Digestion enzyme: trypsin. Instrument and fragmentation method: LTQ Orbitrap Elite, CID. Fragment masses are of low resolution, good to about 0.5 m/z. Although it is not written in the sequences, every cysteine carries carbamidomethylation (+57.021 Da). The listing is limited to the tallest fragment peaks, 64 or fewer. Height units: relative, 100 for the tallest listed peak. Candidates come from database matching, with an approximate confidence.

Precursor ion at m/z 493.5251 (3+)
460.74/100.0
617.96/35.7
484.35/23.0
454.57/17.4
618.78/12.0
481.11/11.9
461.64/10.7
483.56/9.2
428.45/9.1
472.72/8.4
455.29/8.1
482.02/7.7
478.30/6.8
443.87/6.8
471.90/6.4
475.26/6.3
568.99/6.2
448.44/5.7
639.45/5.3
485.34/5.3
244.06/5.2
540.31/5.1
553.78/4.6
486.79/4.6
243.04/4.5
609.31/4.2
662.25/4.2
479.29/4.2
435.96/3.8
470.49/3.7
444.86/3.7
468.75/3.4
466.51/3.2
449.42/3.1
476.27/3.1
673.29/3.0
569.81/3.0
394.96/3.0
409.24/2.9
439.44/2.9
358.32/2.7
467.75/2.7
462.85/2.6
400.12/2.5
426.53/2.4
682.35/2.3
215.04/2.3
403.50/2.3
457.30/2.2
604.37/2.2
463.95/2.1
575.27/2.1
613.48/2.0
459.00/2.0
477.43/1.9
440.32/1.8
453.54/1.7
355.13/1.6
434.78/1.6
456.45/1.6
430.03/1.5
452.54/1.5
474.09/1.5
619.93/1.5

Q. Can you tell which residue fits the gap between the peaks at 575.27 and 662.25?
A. The gap comes to 86.98. The residue that fits is serine (S), residue mass 87.03.

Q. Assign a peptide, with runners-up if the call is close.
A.
#1 M[Oxidation]HDS[Phospho]HLSSDEPK | high

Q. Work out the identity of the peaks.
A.
mz,ion
460.74,p-H3PO4^3
617.96,b11-H3PO4^2 or b10^2
662.25,y6
575.27,y5